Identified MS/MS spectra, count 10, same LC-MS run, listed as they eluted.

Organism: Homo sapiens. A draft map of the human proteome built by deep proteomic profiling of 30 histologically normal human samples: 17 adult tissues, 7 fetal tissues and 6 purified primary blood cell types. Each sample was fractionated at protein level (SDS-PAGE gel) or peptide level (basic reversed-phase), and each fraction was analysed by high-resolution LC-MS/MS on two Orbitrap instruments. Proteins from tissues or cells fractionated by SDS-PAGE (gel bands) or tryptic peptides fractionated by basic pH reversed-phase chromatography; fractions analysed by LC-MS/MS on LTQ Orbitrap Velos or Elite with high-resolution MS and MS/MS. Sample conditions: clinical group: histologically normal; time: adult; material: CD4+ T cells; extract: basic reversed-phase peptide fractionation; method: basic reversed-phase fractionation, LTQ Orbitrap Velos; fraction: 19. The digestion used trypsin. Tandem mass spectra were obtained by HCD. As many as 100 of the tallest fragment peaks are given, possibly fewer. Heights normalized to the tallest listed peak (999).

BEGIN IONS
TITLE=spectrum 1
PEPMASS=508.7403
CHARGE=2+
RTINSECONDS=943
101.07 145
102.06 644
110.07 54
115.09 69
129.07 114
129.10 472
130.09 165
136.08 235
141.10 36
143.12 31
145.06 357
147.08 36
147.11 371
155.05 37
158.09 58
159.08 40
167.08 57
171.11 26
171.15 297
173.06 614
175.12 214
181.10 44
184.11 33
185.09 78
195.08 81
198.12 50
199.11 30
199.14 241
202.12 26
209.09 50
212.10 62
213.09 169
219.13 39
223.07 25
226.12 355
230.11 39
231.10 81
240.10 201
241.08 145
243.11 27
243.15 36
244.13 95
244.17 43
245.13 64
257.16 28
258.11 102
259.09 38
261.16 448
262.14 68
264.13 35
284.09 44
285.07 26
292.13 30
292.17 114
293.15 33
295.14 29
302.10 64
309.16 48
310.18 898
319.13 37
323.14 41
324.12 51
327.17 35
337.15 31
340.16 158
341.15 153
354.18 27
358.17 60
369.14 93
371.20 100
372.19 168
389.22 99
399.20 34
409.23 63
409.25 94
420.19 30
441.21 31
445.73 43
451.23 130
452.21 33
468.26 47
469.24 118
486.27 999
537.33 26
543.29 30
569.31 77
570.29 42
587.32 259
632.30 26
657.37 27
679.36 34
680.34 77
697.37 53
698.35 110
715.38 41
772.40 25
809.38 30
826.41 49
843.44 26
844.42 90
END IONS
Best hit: [+43.0058]-EEQTPQNK
Assignment confidence: 0.99
Precursor neutral mass: 1015.466 Da
Residues whose order the peaks leave open: none
Marked peaks: 101.07 = Imm-Q; 102.06 = Imm-E; 129.10 = y1-H2O+; 130.09 = y1-NH3+; 145.06 = a1+; 147.11 = y1+; 173.06 = b1+; 243.15 = y2-H2O+; 244.13 = y2-NH3+; 261.16 = y2+; 284.09 = b2-H2O+; 302.10 = b2+; 309.16 = internal QTP-H2O; 327.17 = internal QTP; 340.16 = internal PQN; 371.20 = y3-H2O+; 372.19 = y3-NH3+; 389.22 = y3+; 441.21 = internal TPQN; 468.26 = y4-H2O+; 469.24 = y4-NH3+; 486.27 = y4+; 569.31 = y5-H2O+; 570.29 = y5-NH3+; 587.32 = y5+; 697.37 = y6-H2O+; 698.35 = y6-NH3+; 715.38 = y6+; 826.41 = y7-H2O+; 844.42 = y7+

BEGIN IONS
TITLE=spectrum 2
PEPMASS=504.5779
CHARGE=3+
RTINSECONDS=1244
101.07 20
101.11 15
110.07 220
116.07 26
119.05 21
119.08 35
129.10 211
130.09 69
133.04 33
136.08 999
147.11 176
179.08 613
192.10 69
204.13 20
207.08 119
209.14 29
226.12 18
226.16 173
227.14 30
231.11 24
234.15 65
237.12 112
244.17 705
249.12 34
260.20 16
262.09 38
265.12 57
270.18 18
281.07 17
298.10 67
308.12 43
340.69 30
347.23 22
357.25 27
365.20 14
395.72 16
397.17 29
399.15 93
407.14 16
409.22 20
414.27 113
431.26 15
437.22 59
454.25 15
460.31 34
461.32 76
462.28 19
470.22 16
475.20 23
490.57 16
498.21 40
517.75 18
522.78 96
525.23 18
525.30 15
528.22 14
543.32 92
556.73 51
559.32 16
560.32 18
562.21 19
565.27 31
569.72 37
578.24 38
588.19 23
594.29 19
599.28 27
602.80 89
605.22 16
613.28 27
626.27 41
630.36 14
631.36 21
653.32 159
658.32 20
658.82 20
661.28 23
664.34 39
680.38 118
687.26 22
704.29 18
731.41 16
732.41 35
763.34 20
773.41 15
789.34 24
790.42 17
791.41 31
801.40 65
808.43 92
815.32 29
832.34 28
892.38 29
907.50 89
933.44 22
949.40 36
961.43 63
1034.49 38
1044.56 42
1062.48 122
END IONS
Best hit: [+43.0058]-YTC[+57.0215]HVQHEGLPK
Assignment confidence: 0.99
Precursor neutral mass: 1510.712 Da
Residues whose order the peaks leave open: none
Marked peaks: 101.07 = Imm-Q; 101.11 = Imm-K; 110.07 = Imm-H; 129.10 = y1-H2O+; 130.09 = y1-NH3+; 133.04 = Imm-C(cam); 136.08 = Imm-Y; 147.11 = y1+; 179.08 = a1+; 207.08 = b1+; 226.16 = y2-H2O+; 227.14 = y2-NH3+; 244.17 = y2+; 262.09 = internal TC[+57.0215]; 298.10 = internal C[+57.0215]H; 308.12 = b2+; 340.69 = y6++; 357.25 = y3+; 365.20 = internal HVQ; 395.72 = y7-H2O++; 397.17 = internal C[+57.0215]HV; 399.15 = internal TC[+57.0215]H; 414.27 = y4+; 437.22 = internal HEGL; 454.25 = y8++; 498.21 = internal TC[+57.0215]HV; 522.78 = y9++; 525.23 = internal C[+57.0215]HVQ; 525.30 = y5-H2O+; 543.32 = y5+; 569.72 = b9-NH3++; 578.24 = b9++; 594.29 = y10-NH3++; 602.80 = y10++; 605.22 = b4+; 626.27 = b10-NH3++; 653.32 = y11++; 680.38 = y6+; 704.29 = b5+; 790.42 = y7-H2O+; 791.41 = y7-NH3+; 808.43 = y7+; 815.32 = b6-NH3+; 832.34 = b6+; 907.50 = y8+; 1044.56 = y9+

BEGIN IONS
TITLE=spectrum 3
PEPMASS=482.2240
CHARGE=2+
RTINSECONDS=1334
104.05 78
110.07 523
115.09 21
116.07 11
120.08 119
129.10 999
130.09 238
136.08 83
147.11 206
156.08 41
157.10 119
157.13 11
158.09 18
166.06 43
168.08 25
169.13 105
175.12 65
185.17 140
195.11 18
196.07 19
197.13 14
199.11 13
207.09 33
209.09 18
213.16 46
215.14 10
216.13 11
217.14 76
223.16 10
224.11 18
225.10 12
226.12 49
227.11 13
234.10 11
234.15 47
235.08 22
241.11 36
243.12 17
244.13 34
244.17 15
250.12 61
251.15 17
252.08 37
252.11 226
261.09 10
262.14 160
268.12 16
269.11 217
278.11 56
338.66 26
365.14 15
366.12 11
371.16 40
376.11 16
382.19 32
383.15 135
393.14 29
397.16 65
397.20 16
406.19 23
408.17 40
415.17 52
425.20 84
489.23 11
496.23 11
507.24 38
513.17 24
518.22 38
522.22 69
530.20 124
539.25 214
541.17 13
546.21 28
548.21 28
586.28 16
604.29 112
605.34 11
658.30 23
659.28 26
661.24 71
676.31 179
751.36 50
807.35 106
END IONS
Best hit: [+43.0058]-IMHNYDK
Assignment confidence: 0.99
Precursor neutral mass: 962.433 Da
Residues whose order the peaks leave open: H3-N4
Marked peaks: 104.05 = Imm-M; 110.07 = Imm-H; 129.10 = a1+; 130.09 = y1-NH3+; 136.08 = Imm-Y; 147.11 = y1+; 157.10 = b1+; 224.11 = internal HN-CO; 241.11 = internal MH-CO; 244.13 = y2-H2O+; 250.12 = internal NY-CO; 252.11 = internal HN; 262.14 = y2+; 269.11 = internal MH; 278.11 = internal NY; 338.66 = y5++; 383.15 = internal MHN; 393.14 = internal NYD; 397.20 = a3+; 415.17 = internal HNY; 522.22 = b4-NH3+; 530.20 = internal HNYD; 539.25 = b4+; 546.21 = internal MHNY; 658.30 = y5-H2O+; 659.28 = y5-NH3+; 676.31 = y5+; 807.35 = y6+

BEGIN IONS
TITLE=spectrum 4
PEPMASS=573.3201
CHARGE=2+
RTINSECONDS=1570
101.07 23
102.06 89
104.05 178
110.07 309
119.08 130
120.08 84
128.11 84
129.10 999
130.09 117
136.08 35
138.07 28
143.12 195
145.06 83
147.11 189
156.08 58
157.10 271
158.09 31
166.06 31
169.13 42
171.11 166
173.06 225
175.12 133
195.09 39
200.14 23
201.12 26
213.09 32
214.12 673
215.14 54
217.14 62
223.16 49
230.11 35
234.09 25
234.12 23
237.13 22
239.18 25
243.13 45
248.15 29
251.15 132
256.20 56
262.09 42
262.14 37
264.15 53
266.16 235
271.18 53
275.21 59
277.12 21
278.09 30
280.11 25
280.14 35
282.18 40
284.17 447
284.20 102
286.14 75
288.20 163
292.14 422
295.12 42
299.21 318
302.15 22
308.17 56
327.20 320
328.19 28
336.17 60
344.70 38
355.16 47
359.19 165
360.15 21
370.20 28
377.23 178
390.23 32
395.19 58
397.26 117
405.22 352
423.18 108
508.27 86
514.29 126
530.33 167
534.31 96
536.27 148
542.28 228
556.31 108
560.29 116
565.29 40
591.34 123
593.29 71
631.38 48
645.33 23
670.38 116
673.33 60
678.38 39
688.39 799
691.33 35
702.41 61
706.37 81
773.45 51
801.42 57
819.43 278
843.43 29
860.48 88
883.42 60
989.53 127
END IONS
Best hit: [+43.0058]-IGIMPGHIHK
Assignment confidence: 0.99
Precursor neutral mass: 1144.626 Da
Residues whose order the peaks leave open: none
Marked peaks: 104.05 = Imm-M; 110.07 = Imm-H; 129.10 = a1+; 130.09 = y1-NH3+; 143.12 = internal GI-CO; 147.11 = y1+; 157.10 = b1+; 171.11 = internal GI; 195.09 = internal GH; 214.12 = b2+; 223.16 = internal HI-CO; 251.15 = internal HI; 266.16 = y2-H2O+; 284.17 = y2+; 292.14 = internal PGH; 299.21 = a3+; 302.15 = internal GIM; 308.17 = internal GHI; 327.20 = b3+; 344.70 = y6++; 397.26 = y3+; 405.22 = internal PGHI; 423.18 = internal MPGH; 534.31 = y4+; 542.28 = internal PGHIH; 591.34 = y5+; 688.39 = y6+; 819.43 = y7+; 989.53 = y9+

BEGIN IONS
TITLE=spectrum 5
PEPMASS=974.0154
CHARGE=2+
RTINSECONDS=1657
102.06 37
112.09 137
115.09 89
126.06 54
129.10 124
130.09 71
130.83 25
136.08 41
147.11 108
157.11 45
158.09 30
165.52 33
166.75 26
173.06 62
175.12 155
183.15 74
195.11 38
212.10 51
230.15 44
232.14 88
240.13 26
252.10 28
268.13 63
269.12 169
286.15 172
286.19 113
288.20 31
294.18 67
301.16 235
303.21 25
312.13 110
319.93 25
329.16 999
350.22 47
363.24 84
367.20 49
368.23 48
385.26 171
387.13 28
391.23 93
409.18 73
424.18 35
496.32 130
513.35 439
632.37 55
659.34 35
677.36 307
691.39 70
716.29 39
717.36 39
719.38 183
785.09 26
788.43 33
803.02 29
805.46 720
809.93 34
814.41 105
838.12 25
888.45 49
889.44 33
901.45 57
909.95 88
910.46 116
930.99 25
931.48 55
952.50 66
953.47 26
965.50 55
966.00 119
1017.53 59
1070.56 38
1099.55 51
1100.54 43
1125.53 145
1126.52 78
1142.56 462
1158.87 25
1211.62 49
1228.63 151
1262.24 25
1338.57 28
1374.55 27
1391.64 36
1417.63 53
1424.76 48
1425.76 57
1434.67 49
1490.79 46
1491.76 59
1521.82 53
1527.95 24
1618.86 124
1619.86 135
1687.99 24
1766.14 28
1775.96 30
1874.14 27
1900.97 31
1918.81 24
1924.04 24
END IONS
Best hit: [+43.0058]-ERPPPVPNPDYEPIRK
Assignment confidence: 0.99
Precursor neutral mass: 1946.016 Da
Residues whose order the peaks leave open: P5-V6, P7-N8, P9-D10, Y11-E12, P13-I14
Marked peaks: 102.06 = Imm-E; 112.09 = Imm-R-NH3; 129.10 = y1-H2O+; 130.09 = y1-NH3+; 136.08 = Imm-Y; 147.11 = y1+; 173.06 = b1+; 195.11 = internal PP; 212.10 = internal PN; 286.19 = y2-NH3+; 294.18 = internal PPV; 301.16 = a2+; 303.21 = y2+; 312.13 = b2-NH3+; 329.16 = b2+; 391.23 = internal PPPV; 409.18 = b3-NH3+; 424.18 = internal PNPD; 496.32 = y4-NH3+; 513.35 = y4+; 691.39 = a6+; 716.29 = internal PNPDYE; 719.38 = b6+; 788.43 = y6-NH3+; 805.46 = y6+; 809.93 = y14++; 965.50 = p-NH3++; 966.00 = p-NH3++ M+1; 1017.53 = y8+; 1125.53 = b10-NH3+; 1142.56 = b10+; 1228.63 = y10+; 1417.63 = b12-NH3+; 1424.76 = y12+; 1425.76 = y12+ M+1; 1434.67 = b12+; 1618.86 = y14+; 1619.86 = y14+ M+1

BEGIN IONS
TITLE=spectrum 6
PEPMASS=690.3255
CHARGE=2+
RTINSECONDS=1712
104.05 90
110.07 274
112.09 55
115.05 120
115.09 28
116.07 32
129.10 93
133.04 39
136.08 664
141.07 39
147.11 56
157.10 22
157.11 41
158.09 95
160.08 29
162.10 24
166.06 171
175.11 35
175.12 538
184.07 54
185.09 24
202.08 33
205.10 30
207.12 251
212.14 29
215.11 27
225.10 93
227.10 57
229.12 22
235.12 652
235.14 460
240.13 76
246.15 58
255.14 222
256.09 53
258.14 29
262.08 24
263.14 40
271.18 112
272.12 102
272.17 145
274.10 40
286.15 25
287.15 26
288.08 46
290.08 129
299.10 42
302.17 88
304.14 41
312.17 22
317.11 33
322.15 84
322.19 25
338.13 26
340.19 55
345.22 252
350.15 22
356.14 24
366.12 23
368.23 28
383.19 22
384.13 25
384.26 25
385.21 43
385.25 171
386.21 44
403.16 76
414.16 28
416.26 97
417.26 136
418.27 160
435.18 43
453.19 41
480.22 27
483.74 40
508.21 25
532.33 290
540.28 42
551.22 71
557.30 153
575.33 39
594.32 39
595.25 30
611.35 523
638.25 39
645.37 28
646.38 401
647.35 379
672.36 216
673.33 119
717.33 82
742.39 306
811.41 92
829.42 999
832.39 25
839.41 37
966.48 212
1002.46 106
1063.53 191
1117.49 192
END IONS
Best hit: [+43.0058]-ASDPHSMPELPR
Assignment confidence: 0.99
Precursor neutral mass: 1378.636 Da
Residues whose order the peaks leave open: P8-E9
Marked peaks: 104.05 = Imm-M; 110.07 = Imm-H; 112.09 = Imm-R-NH3; 115.05 = b1+; 157.11 = y1-H2O+; 158.09 = y1-NH3+; 175.12 = y1+; 184.07 = b2-H2O+; 202.08 = b2+; 255.14 = y2-NH3+; 272.17 = y2+; 299.10 = b3-H2O+; 304.14 = internal PHS-H2O; 317.11 = b3+; 322.15 = internal PHS; 338.13 = internal HSM-H2O; 340.19 = internal PEL; 350.15 = internal DPH; 356.14 = internal HSM; 368.23 = y3-NH3+; 385.25 = y3+; 414.16 = b4+; 453.19 = internal PHSM; 483.74 = y8++; 551.22 = b5+; 594.32 = y5-NH3+; 611.35 = y5+; 638.25 = b6+; 742.39 = y6+; 811.41 = y7-H2O+; 829.42 = y7+; 966.48 = y8+; 1063.53 = y9+

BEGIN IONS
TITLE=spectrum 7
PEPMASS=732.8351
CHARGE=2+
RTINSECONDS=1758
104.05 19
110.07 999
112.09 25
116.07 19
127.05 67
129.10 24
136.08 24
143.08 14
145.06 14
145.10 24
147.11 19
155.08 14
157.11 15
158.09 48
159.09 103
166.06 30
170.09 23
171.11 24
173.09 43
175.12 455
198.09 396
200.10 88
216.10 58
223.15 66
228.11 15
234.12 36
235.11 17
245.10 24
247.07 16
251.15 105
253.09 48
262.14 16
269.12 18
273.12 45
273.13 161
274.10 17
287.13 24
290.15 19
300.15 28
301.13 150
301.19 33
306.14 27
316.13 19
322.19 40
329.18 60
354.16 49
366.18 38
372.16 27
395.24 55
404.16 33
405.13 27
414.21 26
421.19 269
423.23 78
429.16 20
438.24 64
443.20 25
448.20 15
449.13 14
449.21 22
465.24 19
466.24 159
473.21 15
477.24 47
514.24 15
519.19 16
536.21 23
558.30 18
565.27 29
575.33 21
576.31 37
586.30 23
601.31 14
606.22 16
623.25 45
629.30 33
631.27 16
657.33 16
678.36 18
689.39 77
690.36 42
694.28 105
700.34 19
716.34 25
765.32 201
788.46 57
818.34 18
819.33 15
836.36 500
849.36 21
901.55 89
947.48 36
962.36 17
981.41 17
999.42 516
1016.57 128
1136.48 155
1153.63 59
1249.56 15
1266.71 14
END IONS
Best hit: [+43.0058]-TALHYAAASDMDR
Assignment confidence: 0.99
Precursor neutral mass: 1463.656 Da
Residues whose order the peaks leave open: none
Marked peaks: 104.05 = Imm-M; 110.07 = Imm-H; 112.09 = Imm-R-NH3; 136.08 = Imm-Y; 143.08 = internal AA; 145.06 = b1+; 157.11 = y1-H2O+; 158.09 = y1-NH3+; 175.12 = y1+; 198.09 = b2-H2O+; 216.10 = b2+; 223.15 = internal LH-CO; 235.11 = internal YA; 247.07 = internal DM; 251.15 = internal LH; 273.12 = y2-NH3+; 273.13 = internal HY-CO; 274.10 = internal ASD; 290.15 = y2+; 301.13 = internal HY; 301.19 = a3+; 306.14 = internal YAA; 322.19 = internal ALH; 329.18 = b3+; 372.16 = internal HYA; 404.16 = y3-NH3+; 414.21 = internal LHY; 421.19 = y3+; 438.24 = a4+; 443.20 = internal HYAA; 449.13 = internal SDMD; 466.24 = b4+; 519.19 = y4-NH3+; 536.21 = y4+; 601.31 = a5+; 606.22 = y5-NH3+; 623.25 = y5+; 629.30 = b5+; 694.28 = y6+; 700.34 = b6+; 765.32 = y7+; 818.34 = y8-H2O+; 819.33 = y8-NH3+; 836.36 = y8+; 981.41 = y9-H2O+; 999.42 = y9+; 1136.48 = y10+; 1249.56 = y11+

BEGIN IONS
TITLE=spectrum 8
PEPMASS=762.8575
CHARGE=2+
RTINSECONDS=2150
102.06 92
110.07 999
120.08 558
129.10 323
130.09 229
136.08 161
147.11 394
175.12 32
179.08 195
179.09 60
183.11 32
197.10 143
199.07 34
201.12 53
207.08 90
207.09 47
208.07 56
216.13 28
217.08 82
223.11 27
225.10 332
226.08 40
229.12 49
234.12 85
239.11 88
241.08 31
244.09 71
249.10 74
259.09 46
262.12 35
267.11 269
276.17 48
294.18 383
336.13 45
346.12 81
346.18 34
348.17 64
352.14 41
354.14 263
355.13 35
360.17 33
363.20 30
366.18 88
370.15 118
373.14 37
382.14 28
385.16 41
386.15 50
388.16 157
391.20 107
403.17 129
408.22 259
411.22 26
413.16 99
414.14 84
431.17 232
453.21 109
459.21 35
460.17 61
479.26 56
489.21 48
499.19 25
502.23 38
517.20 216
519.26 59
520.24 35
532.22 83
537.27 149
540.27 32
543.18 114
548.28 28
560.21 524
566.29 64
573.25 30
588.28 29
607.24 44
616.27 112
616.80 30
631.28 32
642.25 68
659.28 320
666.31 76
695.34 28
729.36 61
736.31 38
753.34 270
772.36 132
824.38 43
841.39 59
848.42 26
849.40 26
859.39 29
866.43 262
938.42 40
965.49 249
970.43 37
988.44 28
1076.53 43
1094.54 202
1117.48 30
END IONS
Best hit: [+43.0058]-YSHEVLSEENFK
Assignment confidence: 0.99
Precursor neutral mass: 1523.700 Da
Residues whose order the peaks leave open: S2-H3
Marked peaks: 102.06 = Imm-E; 110.07 = Imm-H; 120.08 = Imm-F; 129.10 = y1-H2O+; 130.09 = y1-NH3+; 136.08 = Imm-Y; 147.11 = y1+; 179.08 = a1+; 183.11 = internal LS-H2O; 197.10 = internal SH-CO; 199.07 = internal SE-H2O; 201.12 = internal LS; 207.08 = b1+; 207.09 = internal SH-H2O; 217.08 = internal SE; 225.10 = internal SH; 226.08 = internal EN-H2O; 229.12 = internal EV; 234.12 = internal NF-CO; 239.11 = internal HE-CO; 241.08 = internal EE-H2O; 244.09 = internal EN; 249.10 = internal HE-H2O; 259.09 = internal EE; 262.12 = internal NF; 267.11 = internal HE; 276.17 = y2-H2O+; 294.18 = y2+; 336.13 = internal SHE-H2O; 346.12 = internal SEE; 348.17 = internal HEV-H2O; 354.14 = internal SHE; 355.13 = internal EEN-H2O; 366.18 = internal HEV; 373.14 = internal EEN; 391.20 = y3-NH3+; 403.17 = a3+; 408.22 = y3+; 413.16 = b3-H2O+; 431.17 = b3+; 453.21 = internal SHEV; 459.21 = internal LSEE; 460.17 = internal SEEN; 479.26 = internal HEVL; 519.26 = y4-H2O+; 520.24 = y4-NH3+; 532.22 = a4+; 537.27 = y4+; 560.21 = b4+; 631.28 = a5+; 659.28 = b5+; 666.31 = y5+; 736.31 = y6-NH3+; 753.34 = y6+; 772.36 = b6+; 841.39 = b7-H2O+; 848.42 = y7-H2O+; 849.40 = y7-NH3+; 859.39 = b7+; 866.43 = y7+; 965.49 = y8+; 970.43 = b8-H2O+; 988.44 = b8+; 1076.53 = y9-H2O+; 1094.54 = y9+; 1117.48 = b9+

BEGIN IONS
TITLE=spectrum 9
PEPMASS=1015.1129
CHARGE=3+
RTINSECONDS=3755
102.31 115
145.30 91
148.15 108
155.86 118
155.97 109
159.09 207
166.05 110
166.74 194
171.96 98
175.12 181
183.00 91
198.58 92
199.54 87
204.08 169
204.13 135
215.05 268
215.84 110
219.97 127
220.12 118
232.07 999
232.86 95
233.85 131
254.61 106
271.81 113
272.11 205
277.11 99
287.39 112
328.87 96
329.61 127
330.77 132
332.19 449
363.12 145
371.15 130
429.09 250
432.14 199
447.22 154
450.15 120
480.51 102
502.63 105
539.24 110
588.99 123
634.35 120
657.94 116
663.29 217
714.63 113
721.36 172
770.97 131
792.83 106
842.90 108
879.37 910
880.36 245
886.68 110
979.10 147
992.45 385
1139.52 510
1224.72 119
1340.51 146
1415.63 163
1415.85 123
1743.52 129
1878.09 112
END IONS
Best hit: AC[+57.0215]MSASPGGAHSNLTWFEFLSESEDGAGK
Assignment confidence: 0.90
Precursor neutral mass: 3042.317 Da
Residues whose order the peaks leave open: A1-C2, A5-W16, F17-E18, S21-E22, S23-E24, G26-A27, G28-K29
Marked peaks: 159.09 = Imm-W; 204.08 = a2+; 204.13 = y2+; 232.07 = b2+; 332.19 = y4+; 363.12 = b3+; 432.14 = b4-H2O+; 447.22 = y5+; 450.15 = b4+; 663.29 = y7+; 879.37 = y9+; 992.45 = y10+; 1139.52 = y11+; 1415.63 = y13+

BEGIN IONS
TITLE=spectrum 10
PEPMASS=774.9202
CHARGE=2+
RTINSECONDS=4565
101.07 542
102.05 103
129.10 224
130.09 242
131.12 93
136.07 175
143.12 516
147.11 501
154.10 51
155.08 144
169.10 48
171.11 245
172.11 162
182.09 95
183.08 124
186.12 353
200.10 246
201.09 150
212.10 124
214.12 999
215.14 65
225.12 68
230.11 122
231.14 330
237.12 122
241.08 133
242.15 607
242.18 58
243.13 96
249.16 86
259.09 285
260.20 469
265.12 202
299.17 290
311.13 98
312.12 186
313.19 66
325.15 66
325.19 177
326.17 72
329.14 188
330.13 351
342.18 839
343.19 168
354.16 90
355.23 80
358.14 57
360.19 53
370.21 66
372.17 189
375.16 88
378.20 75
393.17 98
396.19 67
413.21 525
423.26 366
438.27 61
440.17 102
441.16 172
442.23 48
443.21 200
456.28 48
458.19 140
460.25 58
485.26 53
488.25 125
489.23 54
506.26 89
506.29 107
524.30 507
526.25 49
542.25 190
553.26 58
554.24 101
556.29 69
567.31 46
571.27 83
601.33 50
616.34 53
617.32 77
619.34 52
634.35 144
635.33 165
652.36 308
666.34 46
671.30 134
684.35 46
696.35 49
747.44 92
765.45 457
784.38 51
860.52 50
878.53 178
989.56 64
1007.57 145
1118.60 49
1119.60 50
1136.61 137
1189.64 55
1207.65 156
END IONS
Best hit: [+43.0058]-GIQAEEILQTYLK
Assignment confidence: 0.99
Precursor neutral mass: 1547.826 Da
Residues whose order the peaks leave open: G1-I2
Marked peaks: 101.07 = Imm-Q; 102.05 = Imm-E; 129.10 = y1-H2O+; 130.09 = y1-NH3+; 136.07 = Imm-Y; 147.11 = y1+; 172.11 = internal QA-CO; 183.08 = internal AE-H2O; 186.12 = a2+; 200.10 = internal QA; 201.09 = internal AE; 212.10 = internal QT-H2O; 214.12 = b2+; 215.14 = internal EI-CO; 225.12 = internal EI-H2O; 230.11 = internal QT; 237.12 = internal TY-CO; 241.08 = internal EE-H2O; 242.15 = internal IQ; 242.18 = y2-H2O+; 243.13 = internal EI; 259.09 = internal EE; 260.20 = y2+; 265.12 = internal TY; 311.13 = internal QAE-H2O; 312.12 = internal AEE-H2O; 313.19 = internal IQA; 325.15 = b3-NH3+; 325.19 = internal LQT-H2O; 329.14 = internal QAE; 330.13 = internal AEE; 342.18 = b3+; 343.19 = internal LQT; 354.16 = internal EEI-H2O; 355.23 = internal ILQ; 360.19 = internal TYL-H2O; 372.17 = internal EEI; 375.16 = internal QTY-H2O; 378.20 = internal TYL; 393.17 = internal QTY; 396.19 = b4-NH3+; 413.21 = b4+; 423.26 = y3+; 442.23 = internal IQAE; 443.21 = internal AEEI; 456.28 = internal ILQT; 458.19 = internal QAEE; 485.26 = internal EEIL; 506.26 = internal LQTY; 506.29 = y4-H2O+; 524.30 = y4+; 542.25 = b5+; 634.35 = y5-H2O+; 635.33 = y5-NH3+; 652.36 = y5+; 671.30 = b6+; 747.44 = y6-H2O+; 765.45 = y6+; 784.38 = b7+; 860.52 = y7-H2O+; 878.53 = y7+; 989.56 = y8-H2O+; 1007.57 = y8+; 1118.60 = y9-H2O+; 1119.60 = y9-H2O+ M+1; 1136.61 = y9+; 1189.64 = y10-H2O+; 1207.65 = y10+